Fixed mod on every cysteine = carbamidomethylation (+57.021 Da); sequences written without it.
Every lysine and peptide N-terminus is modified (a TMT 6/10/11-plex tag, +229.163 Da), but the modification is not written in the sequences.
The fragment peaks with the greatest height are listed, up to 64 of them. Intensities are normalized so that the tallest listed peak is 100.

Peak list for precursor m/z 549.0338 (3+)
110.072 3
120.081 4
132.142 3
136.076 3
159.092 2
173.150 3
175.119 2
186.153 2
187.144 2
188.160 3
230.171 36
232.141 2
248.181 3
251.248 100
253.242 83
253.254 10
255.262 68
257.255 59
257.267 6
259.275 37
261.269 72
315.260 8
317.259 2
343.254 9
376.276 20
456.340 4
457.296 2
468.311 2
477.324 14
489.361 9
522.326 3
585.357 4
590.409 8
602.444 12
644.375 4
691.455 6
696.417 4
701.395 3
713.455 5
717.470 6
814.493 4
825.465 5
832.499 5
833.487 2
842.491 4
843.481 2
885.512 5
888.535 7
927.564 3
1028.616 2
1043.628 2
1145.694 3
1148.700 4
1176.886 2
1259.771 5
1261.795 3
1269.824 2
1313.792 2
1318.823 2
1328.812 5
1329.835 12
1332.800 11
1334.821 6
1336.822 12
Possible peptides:
  ILKDDILK: 90%
Modifications: only the fixed ones; Elemental formula: C68[13C]12H140N13[15N]3O19; Theoretical neutral mass: 1644.0794 Da; Intensity explained: 16%; Backbone bonds with an ion: 7 of 7; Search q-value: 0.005; Neutral mass: 1644.080 Da; Stretches of unproven order: none
Annotated peaks: 230.171 tag ion, 315.260 a1, 343.254 b1, 376.276 y1, 456.340 b2, 489.361 y2, 522.326 b5++, 602.444 y3, 717.470 y4, 814.493 y5-H2O, 832.499 y5, 1269.824 b7

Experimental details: Organism: Mytilus galloprovincialis. Sample details: run type: fraction series; material: gills; mixed conditions: control, solvent control (acetone) and TDCPP 10 µg/L at 7 and 28 days; extract: high pH reversed-phase peptide fraction; fraction: fraction 6. Protease for the digest: trypsin. MS used: LTQ Orbitrap Elite.